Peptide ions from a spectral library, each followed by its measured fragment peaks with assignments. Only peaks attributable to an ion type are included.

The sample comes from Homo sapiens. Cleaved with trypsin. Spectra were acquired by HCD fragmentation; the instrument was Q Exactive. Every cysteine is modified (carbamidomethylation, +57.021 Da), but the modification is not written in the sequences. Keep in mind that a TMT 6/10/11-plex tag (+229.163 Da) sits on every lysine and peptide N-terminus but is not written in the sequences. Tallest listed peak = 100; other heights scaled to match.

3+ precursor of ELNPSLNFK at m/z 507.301
120.0810   10 F immonium
157.0973   6 internal-PS-CO
167.0815   11 internal-PS-H2O
185.0921   2 internal-PS
228.1345   2 internal-LN
230.1702   33 tag ion
331.2180   7 a1
359.2126   32 b1
367.2291   2 y4-NH3++
376.2756   46 y1
444.3023   7 a2
472.2968   37 b2
523.3442   25 y2
558.3450   11 a3
569.3135   5 b3-NH3
586.3398   100 b3
620.3607   12 y3-NH3
637.3873   34 y3
683.3913   4 b4
733.4457   4 y4-NH3
742.4302   7 a5
750.4711   10 y4
752.4142   20 b5-H2O
770.4252   13 b5
820.4798   3 y5-NH3
837.5020   2 y5
Match probability: 0.99

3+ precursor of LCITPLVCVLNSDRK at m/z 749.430
133.0431   13 C(cam) immonium
183.1493   10 internal-PL-CO
211.1444   10 internal-PL
230.1703   100 tag ion
232.1120   5 internal-VC-CO
246.1271   19 internal-CI-CO
260.1065   6 internal-VC
266.6921   36 y2++
274.1221   10 internal-CI
310.2127   7 internal-PLV
315.2598   24 a1
343.2544   31 b1
359.2118   13 y4-NH3++
375.1696   5 internal-CIT
376.2759   27 y1
475.2917   8 a2
503.2858   40 b2
515.3515   11 y2-NH3
532.3774   16 y2
588.3765   12 a3
616.3687   23 b3
660.3672   5 y9++
689.4226   5 a4
699.4066   15 b4-H2O
717.4166   51 b4
743.7571   8 precursor-NH3+++
765.4387   18 y11++
815.9633   11 y12++
831.4532   15 y5-NH3
848.4785   8 y5
927.5576   22 b6
944.5390   10 y6-NH3
952.5165   12 y14++
961.5614   11 y6
1026.6256   13 b7
1060.6346   9 y7
1186.6389   6 b8
1203.6400   7 y8-NH3
1220.6588   12 y8
1319.7361   10 y9
1512.8527   5 b11
1513.8497   5 b11 isotope
1529.8716   29 y11
Match probability: 0.99

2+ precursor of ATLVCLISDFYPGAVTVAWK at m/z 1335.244
120.0810   5 F immonium
136.0758   4 Y immonium
155.0815   7 internal-PG
201.1235   3 internal-IS
226.1186   18 internal-PGA
230.1702   73 tag ion
246.1269   5 internal-CL-CO
273.2123   16 a1
274.1217   6 internal-CL
301.2075   33 b1
325.1871   18 internal-PGAV
350.1346   4 internal-SDF
373.1904   6 internal-LVC
374.2600   11 a2
376.2758   55 y1
384.2448   6 b2-H2O
387.2052   4 internal-CLI
402.2550   76 b2
426.2348   7 internal-PGAVT
487.3446   27 a3
497.3301   12 b3-H2O
515.3394   100 b3
525.3031   4 internal-PGAVTV
562.3553   67 y2
586.4133   16 a4
614.4078   85 b4
633.3925   69 y3
732.4611   21 y4
746.4438   22 a5
774.4388   90 b5
833.5095   30 y5
859.5283   15 a6
887.5229   63 b6
932.5779   10 y6
972.6122   6 a7
1000.6080   38 b7
1003.6184   5 y7
1060.6387   5 y8
1087.6395   10 b8
1157.6888   56 y9
1184.6547   6 b9-H2O
1202.6663   45 b9
1320.7511   7 y10
1321.7445   12 a10
1349.7349   18 b10
1467.8192   8 y11
1484.8092   6 a11
1512.7980   13 b11
1669.8790   9 y13
Match probability: 0.99

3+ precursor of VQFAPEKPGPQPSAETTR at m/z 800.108
175.1191   9 y1
226.1187   5 internal-PQ
230.1701   100 tag ion
276.1669   5 y2
301.2443   10 a1
329.2385   33 b1
377.2143   6 y3
381.1940   6 y7++
457.2967   10 b2
576.3666   8 a3
604.3658   28 b3
629.8810   41 b7++
675.4019   29 b4
706.9178   18 b9++
749.4122   18 y12++
761.3771   28 y7
819.4754   21 b11++
862.4600   18 y14++
897.9786   8 y15++
901.4984   9 b6
1043.5104   10 y10
1140.5599   47 y11
Match probability: 0.99